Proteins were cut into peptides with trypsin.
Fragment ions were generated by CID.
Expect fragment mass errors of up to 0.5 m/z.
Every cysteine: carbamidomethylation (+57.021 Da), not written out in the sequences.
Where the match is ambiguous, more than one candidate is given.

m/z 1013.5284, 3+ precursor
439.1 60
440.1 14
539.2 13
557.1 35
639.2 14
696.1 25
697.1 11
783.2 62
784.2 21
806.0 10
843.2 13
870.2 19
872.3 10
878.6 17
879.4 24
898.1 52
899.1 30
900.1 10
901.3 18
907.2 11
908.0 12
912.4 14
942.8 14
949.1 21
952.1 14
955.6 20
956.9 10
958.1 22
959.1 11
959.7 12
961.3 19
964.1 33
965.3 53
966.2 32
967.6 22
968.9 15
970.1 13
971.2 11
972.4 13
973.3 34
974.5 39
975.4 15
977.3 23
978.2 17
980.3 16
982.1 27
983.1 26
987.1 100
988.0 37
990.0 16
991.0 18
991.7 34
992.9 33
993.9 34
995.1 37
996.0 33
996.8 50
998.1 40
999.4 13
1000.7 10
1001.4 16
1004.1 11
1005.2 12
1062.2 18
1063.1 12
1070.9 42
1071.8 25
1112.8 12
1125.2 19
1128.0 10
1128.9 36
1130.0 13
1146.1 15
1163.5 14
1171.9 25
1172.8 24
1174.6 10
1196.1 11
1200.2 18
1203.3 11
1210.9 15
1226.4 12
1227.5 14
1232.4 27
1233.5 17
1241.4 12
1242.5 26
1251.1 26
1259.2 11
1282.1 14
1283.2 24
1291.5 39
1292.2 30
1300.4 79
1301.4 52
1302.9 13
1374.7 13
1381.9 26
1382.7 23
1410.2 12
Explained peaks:
y3+ +YTR 439.1
y5+ +TV 639.2
y6+ +G 696.1
y7+ +S 783.2
y8+ +D 898.1
y19++ 973.3
y25++ 1241.4
b5+ 557.1
b17++ 843.2
b20++ +AGT 958.1
b22++ +II 1070.9
b23++ +D 1128.9
b24++ +S 1171.9
b26++ +GT 1251.1
b27++ +V 1300.4
b5-H2O+ 539.2
y3+ M+1 440.1
y6+ M+1 697.1
y7+ M+1 784.2
y8+ M+1 899.1
Proposed sequence: KTVDIPPSALAFDATTGAGTIIDSGTVYTR
Match confidence: high, 90%
Precursor error: +0.8 ppm
Share of listed intensity explained: 27%
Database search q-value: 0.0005
Order taken from the database: K1-I5, P6-A11, F12-G17, A18-T20, Y28-R30